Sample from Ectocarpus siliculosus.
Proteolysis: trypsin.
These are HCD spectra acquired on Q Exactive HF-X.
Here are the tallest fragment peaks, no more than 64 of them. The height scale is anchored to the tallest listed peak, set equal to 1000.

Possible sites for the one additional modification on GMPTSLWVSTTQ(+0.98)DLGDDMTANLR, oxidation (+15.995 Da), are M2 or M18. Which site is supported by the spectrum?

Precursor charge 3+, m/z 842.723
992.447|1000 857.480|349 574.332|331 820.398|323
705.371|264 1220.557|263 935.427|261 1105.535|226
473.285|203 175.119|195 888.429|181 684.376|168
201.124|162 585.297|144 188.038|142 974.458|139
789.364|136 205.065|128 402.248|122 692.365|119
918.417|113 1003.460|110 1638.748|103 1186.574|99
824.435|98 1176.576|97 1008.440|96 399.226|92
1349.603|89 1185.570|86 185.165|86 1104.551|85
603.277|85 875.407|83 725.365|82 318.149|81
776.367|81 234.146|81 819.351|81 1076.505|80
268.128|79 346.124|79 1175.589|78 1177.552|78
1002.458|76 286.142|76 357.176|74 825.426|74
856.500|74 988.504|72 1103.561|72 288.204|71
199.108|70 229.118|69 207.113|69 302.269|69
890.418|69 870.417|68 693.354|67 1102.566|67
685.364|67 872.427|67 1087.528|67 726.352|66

For y6 at 705.371, y7 at 820.398 and y9 at 992.447, M2 gives a match and placement on M18 gives none. Assigned site M2: GM(+15.99)PTSLWVSTTQ(+0.98)DLGDDMTANLR.

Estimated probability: 95%
Fragment matches:
m/z 175.119: y1
m/z 199.108: PT internal
m/z 201.124: SL internal
m/z 205.065: b2
m/z 229.118: DL internal
m/z 268.128: PTS-H2O internal
m/z 286.142: PTS internal
m/z 288.204: y2
m/z 346.124: TQ(+0.98)D internal
m/z 399.226: PTSL internal
m/z 402.248: y3
m/z 473.285: y4
m/z 574.332: y5
m/z 603.277: b6
m/z 684.376: PTSLWV internal
m/z 705.371: y6
m/z 725.365: b7-CH4SO
m/z 789.364: b7
m/z 820.398: y7
m/z 824.435: b8-CH4SO
m/z 870.417: b8-H2O
m/z 888.429: b8
m/z 935.427: y8
m/z 992.447: y9
m/z 1076.505: b10
m/z 1087.528: y10-H2O
m/z 1105.535: y10
m/z 1177.552: b11
m/z 1220.557: y11
m/z 1349.603: y12
m/z 1638.748: y15